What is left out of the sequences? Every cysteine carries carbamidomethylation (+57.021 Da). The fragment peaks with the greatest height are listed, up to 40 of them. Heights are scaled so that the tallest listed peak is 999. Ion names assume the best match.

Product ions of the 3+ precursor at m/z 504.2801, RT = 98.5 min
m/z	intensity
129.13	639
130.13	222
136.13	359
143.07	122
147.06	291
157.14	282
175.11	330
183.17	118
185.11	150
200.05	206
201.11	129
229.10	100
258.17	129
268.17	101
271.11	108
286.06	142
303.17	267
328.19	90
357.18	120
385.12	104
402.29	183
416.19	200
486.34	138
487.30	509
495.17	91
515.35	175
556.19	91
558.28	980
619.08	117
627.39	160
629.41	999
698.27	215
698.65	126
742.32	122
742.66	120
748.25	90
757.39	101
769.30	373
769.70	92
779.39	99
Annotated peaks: 175.11 is y1, 200.05 is b2, 303.17 is y2, 328.19 is b3, 385.12 is b8(2+), 416.19 is y3, 487.30 is y4, 556.19 is b5, 558.28 is y5, 627.39 is b6, 629.41 is y6, 698.27 is b7, 742.32 is y7, 769.30 is b8
Interpretation: AQQEVAAALAAALQR [confident, 99%]
Modified residues: none | Backbone bonds with an ion: 12 of 14 | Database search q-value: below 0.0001 | Taxon: Prymnesium parvum | Neutral mass: 1509.818 Da

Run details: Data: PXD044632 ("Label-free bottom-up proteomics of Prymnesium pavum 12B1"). Organism(s): Prymnesium parvum. Sample details: strain: 12B1; material: lyophilized cell pellet; extract: tryptic peptides (urea/SDS lysate). Proteolysis: trypsin. Fragmentation: HCD; instrument: Orbitrap Fusion. Expect fragment mass errors of up to 0.5 m/z.